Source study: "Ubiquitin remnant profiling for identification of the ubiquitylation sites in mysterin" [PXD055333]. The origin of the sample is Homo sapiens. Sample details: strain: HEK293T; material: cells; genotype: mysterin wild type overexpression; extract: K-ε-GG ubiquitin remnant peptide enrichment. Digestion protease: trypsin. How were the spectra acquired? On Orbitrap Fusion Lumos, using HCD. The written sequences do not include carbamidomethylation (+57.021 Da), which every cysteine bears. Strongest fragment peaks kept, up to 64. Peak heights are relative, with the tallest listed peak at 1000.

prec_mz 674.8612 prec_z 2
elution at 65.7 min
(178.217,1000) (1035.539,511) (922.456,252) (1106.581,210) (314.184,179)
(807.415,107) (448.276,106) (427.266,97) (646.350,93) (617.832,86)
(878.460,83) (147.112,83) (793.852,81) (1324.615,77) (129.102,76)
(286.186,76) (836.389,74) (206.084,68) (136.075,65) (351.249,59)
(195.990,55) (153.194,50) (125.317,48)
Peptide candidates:
* K(gg)ALDDMISTLK | near certain
Modifications: a diglycine remnant of ubiquitin on K1 | Calculated mass: 1347.7068 Da | Error: +0.8 ppm | Share of listed intensity explained: 45% | Bonds covered: 5 of 10 | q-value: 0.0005 | Protein: T-complex protein 1 subunit gamma (CCT3, P49368) | Protein positions: 128-138 | Organism: Homo sapiens
Ions assigned:
y1-H2O 129.102
y1 147.112
a2 286.186
b2 314.184
b3 427.266
y4 448.276
y8 922.456
y9 1035.539
y10 1106.581